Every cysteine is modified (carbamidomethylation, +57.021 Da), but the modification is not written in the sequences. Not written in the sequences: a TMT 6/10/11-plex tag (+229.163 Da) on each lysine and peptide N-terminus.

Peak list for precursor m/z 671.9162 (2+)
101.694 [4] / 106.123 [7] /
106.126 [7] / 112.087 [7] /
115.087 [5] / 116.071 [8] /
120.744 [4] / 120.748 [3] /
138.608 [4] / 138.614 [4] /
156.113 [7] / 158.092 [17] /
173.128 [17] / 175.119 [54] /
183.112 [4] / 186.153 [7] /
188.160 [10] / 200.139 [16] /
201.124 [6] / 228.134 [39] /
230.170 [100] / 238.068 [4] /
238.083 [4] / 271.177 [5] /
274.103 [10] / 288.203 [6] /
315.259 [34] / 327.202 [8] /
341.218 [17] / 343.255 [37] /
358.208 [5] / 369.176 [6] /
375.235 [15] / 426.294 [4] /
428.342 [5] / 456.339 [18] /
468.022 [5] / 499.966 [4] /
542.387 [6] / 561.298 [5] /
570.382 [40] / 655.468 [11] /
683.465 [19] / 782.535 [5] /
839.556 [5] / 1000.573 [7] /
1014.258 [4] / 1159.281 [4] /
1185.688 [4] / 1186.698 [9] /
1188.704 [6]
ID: LINLVGESLR
Conf.: secure
Modified residues: only the fixed ones
Elemental formula: C57[13C]4H108N15[15N]O17
Calculated monoisotopic mass: 1341.8183 Da
Share of listed intensity explained: 81%
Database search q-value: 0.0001
Source protein: Large proline-rich protein BAG6 (BAG6, P46379)
Position in protein: 322-331
Measured neutral mass: 1341.818 Da
Marked peaks: 112.087 [immonium R-NH3] | 158.092 [y1-NH3] | 173.128 [internal-SL-CO] | 175.119 [y1] | 183.112 [internal-SL-H2O] | 200.139 [internal-IN-CO] | 201.124 [internal-SL] | 228.134 [internal-IN] | 230.170 [whole tag] | 271.177 [y2-NH3] | 274.103 [internal-GES] | 288.203 [y2] | 315.259 [a1] | 327.202 [internal-NLV] | 341.218 [internal-INL] | 343.255 [b1] | 358.208 [y3-NH3] | 375.235 [y3] | 428.342 [a2] | 456.339 [b2] | 542.387 [a3] | 561.298 [y5] | 570.382 [b3] | 655.468 [a4] | 683.465 [b4] | 782.535 [b5] | 839.556 [b6] | 1000.573 [y9]

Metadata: Source species: Homo sapiens. HEK293 cells transfected with myc-PMP22 variants; anti-myc co-IP from CHAPS lysates, chloroform/methanol precipitation, trypsin digestion, TMT 6-plex labelling; MudPIT LC-MS/MS on Q Exactive HF or Exploris 480, DDA HCD. Sample details: strain: HEK293; material: cell lysate; treatment: anti-myc co-immunoprecipitation (PMP22 bait); extract: anti-myc immunoprecipitate; method: TMT 6-plex, MudPIT LC-MS/MS. Digestion of the proteins employed trypsin. Note that fragmentation was by HCD.